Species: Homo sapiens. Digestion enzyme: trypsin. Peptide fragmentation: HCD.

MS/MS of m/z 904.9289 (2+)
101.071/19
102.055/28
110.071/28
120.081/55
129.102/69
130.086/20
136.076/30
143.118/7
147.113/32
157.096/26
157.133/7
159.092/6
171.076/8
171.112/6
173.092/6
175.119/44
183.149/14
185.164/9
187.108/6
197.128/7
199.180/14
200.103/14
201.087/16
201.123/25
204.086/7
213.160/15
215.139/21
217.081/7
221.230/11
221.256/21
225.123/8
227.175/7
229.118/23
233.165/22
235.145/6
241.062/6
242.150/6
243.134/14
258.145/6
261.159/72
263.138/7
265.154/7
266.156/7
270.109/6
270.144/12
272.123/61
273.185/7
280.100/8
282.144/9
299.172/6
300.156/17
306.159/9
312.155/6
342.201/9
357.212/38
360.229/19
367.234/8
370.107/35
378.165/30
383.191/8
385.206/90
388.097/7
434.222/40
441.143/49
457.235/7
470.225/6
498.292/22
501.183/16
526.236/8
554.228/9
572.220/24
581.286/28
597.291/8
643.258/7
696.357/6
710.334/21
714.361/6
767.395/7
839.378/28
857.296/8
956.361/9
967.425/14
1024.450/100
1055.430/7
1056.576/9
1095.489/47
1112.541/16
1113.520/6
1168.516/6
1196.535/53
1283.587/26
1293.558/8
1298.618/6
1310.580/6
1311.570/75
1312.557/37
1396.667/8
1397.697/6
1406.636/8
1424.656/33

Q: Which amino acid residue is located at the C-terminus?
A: Residue: arginine (R).

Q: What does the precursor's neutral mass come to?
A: Evaluating 2 × (m/z − 1.00728) gives 1807.843 Da.

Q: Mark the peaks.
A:
  175.119 y1 +R
  306.159 y2 +M
  434.222 y4 +GA
  581.286 y5 +F
  710.334 y6 +E
  839.378 y7 +E
  967.425 y8 +Q
  1024.450 y9 +G
  1095.489 y10 +A
  1196.535 y11 +T
  1311.570 y12 +D
  1424.656 y13 +L
  157.096 b1 +[Carbamyl]-L
  272.123 b2 +D
  385.206 b3 +I
  498.292 b4 +L
  714.361 b6 +DT
  1293.558 y12-H2O
  1406.636 y13-H2O
  696.357 b6-H2O
  767.395 b7-H2O
  129.102 a1
  357.212 a3
  173.092 internal TA
  199.180 internal IL-CO
  201.123 internal DI-CO
  217.081 internal DT
  227.175 internal IL
  229.118 internal DI
  342.201 internal DIL
  101.071 imm(Q)
  102.055 imm(E)
  120.081 imm(F)

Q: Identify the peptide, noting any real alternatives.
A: [Carbamyl]-LDILDTAGQEEFGAMR (confidence 99%)

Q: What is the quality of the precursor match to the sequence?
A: m/z calculated: 904.9278. Resulting error: +1.2 ppm.

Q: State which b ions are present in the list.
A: b1, b2, b3, b4 and b6.